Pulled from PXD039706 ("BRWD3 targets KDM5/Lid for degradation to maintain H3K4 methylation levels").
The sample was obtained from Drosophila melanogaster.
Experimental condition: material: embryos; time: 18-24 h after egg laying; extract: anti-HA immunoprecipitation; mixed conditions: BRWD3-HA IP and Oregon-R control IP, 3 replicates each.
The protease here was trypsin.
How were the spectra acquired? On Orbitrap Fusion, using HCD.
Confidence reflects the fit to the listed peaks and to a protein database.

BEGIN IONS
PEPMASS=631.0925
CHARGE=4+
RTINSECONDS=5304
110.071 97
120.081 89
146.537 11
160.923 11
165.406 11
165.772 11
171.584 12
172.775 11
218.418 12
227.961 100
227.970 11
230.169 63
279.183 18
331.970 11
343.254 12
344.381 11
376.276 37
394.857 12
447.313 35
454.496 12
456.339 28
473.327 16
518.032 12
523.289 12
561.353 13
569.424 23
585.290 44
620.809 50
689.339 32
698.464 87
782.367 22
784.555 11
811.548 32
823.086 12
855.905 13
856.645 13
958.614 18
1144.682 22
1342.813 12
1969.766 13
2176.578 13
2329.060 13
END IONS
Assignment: [+229.1629]-LLIEIFADHAGQSGGGEQAK[+229.1629] plus a sodium ion in place of a proton (+21.982 Da), site not determined [highly likely, 90%]
Observed mass: 2520.341 Da
Peak labels: 110.071 -> Imm-H; 120.081 -> Imm-F; 230.169 -> tag ion; 343.254 -> b1; 376.276 -> y1; 447.313 -> y2; 456.339 -> b2; 569.424 -> b3; 585.290 -> y10^2; 620.809 -> y11^2; 689.339 -> y12^2; 698.464 -> b4; 782.367 -> y14^2; 811.548 -> b5; 855.905 -> y15^2; 958.614 -> b6; 1144.682 -> b8